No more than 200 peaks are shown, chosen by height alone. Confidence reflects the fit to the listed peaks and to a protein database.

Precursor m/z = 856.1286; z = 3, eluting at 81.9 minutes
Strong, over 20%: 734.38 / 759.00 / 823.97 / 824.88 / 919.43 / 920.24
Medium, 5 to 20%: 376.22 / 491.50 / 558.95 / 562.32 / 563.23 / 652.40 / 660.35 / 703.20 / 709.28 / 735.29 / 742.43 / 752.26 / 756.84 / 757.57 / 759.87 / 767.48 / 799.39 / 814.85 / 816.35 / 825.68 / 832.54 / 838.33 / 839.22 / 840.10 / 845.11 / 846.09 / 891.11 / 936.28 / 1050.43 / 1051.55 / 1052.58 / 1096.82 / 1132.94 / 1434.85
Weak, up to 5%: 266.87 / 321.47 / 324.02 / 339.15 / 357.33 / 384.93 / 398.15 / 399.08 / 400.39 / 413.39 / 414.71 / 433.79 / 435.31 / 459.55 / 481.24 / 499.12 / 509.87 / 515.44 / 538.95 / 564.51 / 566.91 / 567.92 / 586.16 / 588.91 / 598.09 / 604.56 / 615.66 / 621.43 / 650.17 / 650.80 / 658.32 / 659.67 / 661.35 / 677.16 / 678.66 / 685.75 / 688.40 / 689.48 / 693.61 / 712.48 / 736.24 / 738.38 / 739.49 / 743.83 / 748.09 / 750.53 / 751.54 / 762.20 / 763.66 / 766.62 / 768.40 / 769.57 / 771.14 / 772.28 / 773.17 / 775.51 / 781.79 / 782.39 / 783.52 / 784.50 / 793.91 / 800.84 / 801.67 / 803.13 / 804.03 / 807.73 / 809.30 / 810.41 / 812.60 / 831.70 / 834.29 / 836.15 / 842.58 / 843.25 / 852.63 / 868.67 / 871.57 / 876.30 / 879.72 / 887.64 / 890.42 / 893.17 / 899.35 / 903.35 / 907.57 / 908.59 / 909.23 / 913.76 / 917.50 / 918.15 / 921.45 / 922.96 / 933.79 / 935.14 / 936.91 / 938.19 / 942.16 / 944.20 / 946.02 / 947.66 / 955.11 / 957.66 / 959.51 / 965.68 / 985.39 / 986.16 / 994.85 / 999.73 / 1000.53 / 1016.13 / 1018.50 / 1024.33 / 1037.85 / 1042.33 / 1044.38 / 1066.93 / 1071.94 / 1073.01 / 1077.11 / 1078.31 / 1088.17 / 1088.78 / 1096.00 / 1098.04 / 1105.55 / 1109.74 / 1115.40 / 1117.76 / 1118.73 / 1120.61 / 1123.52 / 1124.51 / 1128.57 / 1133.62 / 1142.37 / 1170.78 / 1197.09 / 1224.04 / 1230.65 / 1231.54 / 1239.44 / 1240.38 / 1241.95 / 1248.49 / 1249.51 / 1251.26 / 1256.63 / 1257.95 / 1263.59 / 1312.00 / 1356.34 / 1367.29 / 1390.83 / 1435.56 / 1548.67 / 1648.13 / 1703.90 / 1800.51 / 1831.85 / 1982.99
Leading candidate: (tmt)-PLVLDPADPTWNVGQGDWK(tmt)
Confidence: near certain, 99%
Calculated monoisotopic mass: 2565.3633 Da
Matched intensity: 32%
From protein: 2'-5'-oligoadenylate synthase 3 (Oas3, Q8VI93)
Location: 747-765
Organism: Mus musculus
Measured neutral mass: 2565.364 Da
Order not shown by the fragments: L2-L4, P6-A7, P9-W11, N12-V13, G14-Q15, G16-D17
Assigned peaks: 376.22 is y1, 562.32 is y2, 652.40 is b4, 709.28 is b11-H2O²⁺ or b11-NH3²⁺, 734.38 is y4, 735.29 is y4+i, 759.00 is y11²⁺, 767.48 is b5, 768.40 is b5+i, 816.35 is y12²⁺, 824.88 is b13²⁺, 919.43 is y6, 1096.00 is b18²⁺, 1120.61 is y18²⁺, 1230.65 is b10-H2O, 1231.54 is b10-H2O+i, 1434.85 is b11

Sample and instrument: The study covers Homo sapiens and Mus musculus. The sample: material: sorted blood reticulocytes; method: TMT multiplexed, SPS-MS3 with FAIMS; fraction: BPRP fraction 11. The enzyme used for digestion was trypsin. The data were collected using CID fragmentation. The fragment scans are low resolution (about ±0.5 m/z).